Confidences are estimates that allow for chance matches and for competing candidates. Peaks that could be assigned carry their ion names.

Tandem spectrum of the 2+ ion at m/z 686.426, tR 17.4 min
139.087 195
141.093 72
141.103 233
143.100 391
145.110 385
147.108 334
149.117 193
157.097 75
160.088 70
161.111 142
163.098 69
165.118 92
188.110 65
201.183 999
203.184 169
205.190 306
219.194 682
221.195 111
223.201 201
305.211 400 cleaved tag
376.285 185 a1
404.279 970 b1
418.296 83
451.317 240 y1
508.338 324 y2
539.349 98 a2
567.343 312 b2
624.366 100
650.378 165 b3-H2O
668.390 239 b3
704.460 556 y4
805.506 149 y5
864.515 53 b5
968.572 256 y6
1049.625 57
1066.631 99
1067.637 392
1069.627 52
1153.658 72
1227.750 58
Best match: [+304.2054]-VYTPVGK[+304.2054]
Reliability: 99%
Mods: an iTRAQ 8-plex tag on the N-terminus and an iTRAQ 8-plex tag on K7
Molecular formula: C50[13C]14H106N14[15N]2O16
Matched intensity: 41%
Backbone bonds with an ion: 5 of 6
Organism: Acanthochromis polyacanthus

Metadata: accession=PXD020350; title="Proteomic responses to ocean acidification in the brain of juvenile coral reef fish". The sample material stems from Acanthochromis polyacanthus. Sample details: material: whole brain; time: juvenile, 5 weeks old; extract: protein, tryptic peptides, SCX fractionated; mixed channels: control and elevated CO2 (short-term, long-term, inter-generational) for sensitive and tolerant parental phenotypes. Protein cleavage by trypsin. Source instrument: Q Exactive HF.